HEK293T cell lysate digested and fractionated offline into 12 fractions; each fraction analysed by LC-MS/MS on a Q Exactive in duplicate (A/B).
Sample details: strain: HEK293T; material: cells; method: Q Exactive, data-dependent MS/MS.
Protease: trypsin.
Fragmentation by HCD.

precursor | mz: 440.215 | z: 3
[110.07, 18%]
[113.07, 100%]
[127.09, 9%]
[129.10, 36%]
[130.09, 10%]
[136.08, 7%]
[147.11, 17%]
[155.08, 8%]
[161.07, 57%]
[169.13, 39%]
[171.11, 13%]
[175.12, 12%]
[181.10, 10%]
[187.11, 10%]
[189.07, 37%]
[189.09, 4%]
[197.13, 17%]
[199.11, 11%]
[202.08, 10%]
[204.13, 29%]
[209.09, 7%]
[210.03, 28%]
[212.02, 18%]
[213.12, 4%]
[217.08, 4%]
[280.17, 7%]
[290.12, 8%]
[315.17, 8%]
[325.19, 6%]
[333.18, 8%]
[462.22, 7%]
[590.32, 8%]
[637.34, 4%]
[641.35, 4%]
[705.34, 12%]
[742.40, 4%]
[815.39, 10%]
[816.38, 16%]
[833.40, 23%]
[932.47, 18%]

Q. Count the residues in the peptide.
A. 12 residues.

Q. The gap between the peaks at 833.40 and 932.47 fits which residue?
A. A difference of 99.07 is observed; it matches valine (V), residue mass 99.07.

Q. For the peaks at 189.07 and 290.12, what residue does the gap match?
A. Gap: 101.05 | Match: threonine (T) | Residue mass: 101.05

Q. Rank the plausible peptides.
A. GMTPVQDKEEGK
Match confidence: high

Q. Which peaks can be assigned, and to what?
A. y1-H2O 129.10; y1-NH3 130.09; y1 147.11; a2 161.07; internal PV-CO 169.13; internal TP-CO 171.11; internal TP-H2O 181.10; y2-NH3 187.11; b2 189.07; internal PV 197.13; internal TP 199.11; y2 204.13; b3 290.12; y3-H2O 315.17; internal PVQ 325.19; y3 333.18; y4 462.22; y5 590.32; y6 705.34; y7-H2O 815.39; y7-NH3 816.38; y7 833.40; y8 932.47

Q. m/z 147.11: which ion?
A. mz=147.11; ion=y1; description=the last residue (K), charge 1+

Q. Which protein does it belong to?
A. Copper-transporting ATPase 1 (ATP7A, Q04656), residues 474 to 485.